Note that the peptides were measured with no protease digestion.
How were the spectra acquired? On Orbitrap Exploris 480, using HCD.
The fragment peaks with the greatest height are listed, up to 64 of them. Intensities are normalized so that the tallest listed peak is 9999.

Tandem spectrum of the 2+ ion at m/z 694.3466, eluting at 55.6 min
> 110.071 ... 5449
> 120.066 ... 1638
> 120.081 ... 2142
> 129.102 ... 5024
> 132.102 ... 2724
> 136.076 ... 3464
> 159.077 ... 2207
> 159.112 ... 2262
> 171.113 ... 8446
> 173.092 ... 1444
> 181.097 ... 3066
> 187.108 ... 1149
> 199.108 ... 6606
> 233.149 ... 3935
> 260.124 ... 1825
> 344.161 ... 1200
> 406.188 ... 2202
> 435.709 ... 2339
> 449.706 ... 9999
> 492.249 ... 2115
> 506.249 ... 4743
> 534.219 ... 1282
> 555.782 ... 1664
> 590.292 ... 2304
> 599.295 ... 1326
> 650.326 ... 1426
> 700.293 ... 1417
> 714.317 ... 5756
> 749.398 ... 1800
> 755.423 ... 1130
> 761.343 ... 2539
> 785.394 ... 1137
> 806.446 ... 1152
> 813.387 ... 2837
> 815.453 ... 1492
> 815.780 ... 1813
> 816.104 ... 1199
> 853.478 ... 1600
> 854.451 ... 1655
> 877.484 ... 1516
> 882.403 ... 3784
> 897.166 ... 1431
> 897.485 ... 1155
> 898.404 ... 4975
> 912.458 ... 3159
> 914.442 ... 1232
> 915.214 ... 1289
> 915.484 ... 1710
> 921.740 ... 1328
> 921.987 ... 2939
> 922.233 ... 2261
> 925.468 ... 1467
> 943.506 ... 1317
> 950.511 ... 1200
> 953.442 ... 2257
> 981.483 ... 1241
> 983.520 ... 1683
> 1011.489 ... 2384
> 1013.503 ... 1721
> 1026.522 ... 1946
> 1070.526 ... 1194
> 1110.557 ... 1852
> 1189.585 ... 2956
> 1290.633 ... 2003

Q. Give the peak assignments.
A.
110.071  immonium H
120.066  y1
136.076  immonium Y
159.077  internal SA
159.112  internal VS-CO
171.113  a2
173.092  y2-H2O
181.097  b2-H2O
187.108  internal VS
199.108  b2
260.124  y3-H2O
344.161  b3-H2O
449.706  b8(2+)
506.249  b9(2+)
534.219  b5
555.782  b10(2+)
590.292  b11-H2O(2+)
599.295  b11(2+)
761.343  b7
898.404  b8
1011.489  b9
1026.522  y10
1110.557  b10
1189.585  y11
1290.633  y12

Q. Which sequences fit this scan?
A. PTYGDLNHLVSAT
Confidence in the match: 0.99
Also possible: -

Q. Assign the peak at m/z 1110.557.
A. m/z: 1110.557 | Ion: b10 | Description: the first 10 residues (PTYGDLNHLV), charge 1+

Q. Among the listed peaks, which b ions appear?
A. b2, b5, b7, b8, b9, b10 and b11.